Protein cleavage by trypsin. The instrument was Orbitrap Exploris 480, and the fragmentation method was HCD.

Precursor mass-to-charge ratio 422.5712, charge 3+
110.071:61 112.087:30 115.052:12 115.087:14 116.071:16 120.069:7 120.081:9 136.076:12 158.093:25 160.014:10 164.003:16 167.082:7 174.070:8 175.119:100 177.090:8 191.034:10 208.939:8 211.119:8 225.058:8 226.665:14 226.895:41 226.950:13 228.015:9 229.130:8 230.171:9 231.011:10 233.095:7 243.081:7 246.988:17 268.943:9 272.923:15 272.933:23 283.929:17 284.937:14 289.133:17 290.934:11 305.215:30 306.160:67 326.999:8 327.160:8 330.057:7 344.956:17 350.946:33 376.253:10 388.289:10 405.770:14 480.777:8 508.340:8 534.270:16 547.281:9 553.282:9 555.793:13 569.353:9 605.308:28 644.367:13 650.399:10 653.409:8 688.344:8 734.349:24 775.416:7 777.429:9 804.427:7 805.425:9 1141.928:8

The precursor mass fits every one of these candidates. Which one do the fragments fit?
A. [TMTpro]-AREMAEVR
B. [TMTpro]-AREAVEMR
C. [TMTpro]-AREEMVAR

Final answer: B, [TMTpro]-AREAVEMR. In terms of matched b and y ions, the counts are 4 for A, 7 for B and 4 for C.

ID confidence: 0.99
Interpreted peaks: y1 at 175.119; y2 at 306.160; y4 at 534.270; y5 at 605.308; y6 at 734.349; b1 at 376.253; b6++ at 480.777; y1-NH3 at 158.093; y2-NH3 at 289.133; b3-NH3 at 644.367; immonium R-NH3 at 112.087; cleaved tag at 305.215